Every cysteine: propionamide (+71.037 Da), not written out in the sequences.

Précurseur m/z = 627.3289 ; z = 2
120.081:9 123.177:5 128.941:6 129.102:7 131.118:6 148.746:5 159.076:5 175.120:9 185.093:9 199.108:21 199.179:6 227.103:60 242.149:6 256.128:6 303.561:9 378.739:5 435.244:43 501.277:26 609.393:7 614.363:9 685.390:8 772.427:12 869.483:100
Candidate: ASPEPSALPTQR
Confidence: 99%
Alternatives: none
Molecular formula: C53H88N16O19; Calculated mass: 1252.6412 Da; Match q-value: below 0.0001; Taxon: Bos taurus; Observed mass: 1252.643 Da; Residues the ladder does not order: A1-S2, P9-Q11
Assigned peaks:
120.081:9(unknown) 123.177:5(unknown) 128.941:6(unknown) 129.102:7(unknown) 131.118:6(unknown) 148.746:5(unknown) 159.076:5(b2) 175.120:9(y1) 185.093:9(int SP) 199.108:21(int PT) 199.179:6(unknown) 227.103:60(int PE) 242.149:6(unknown) 256.128:6(b3) 303.561:9(unknown) 378.739:5(unknown) 435.244:43(y8(2+)) 501.277:26(y4) 609.393:7(unknown) 614.363:9(y5) 685.390:8(y6) 772.427:12(y7) 869.483:100(y8)

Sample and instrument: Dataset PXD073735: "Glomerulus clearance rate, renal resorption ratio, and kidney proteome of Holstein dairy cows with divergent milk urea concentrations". The sample material stems from Bos taurus. Sample conditions: strain: German Holstein; material: kidney cortex and medulla; medium: total mixed ration, 15% crude protein. The protease used was trypsin. Instrument = Q Exactive HF.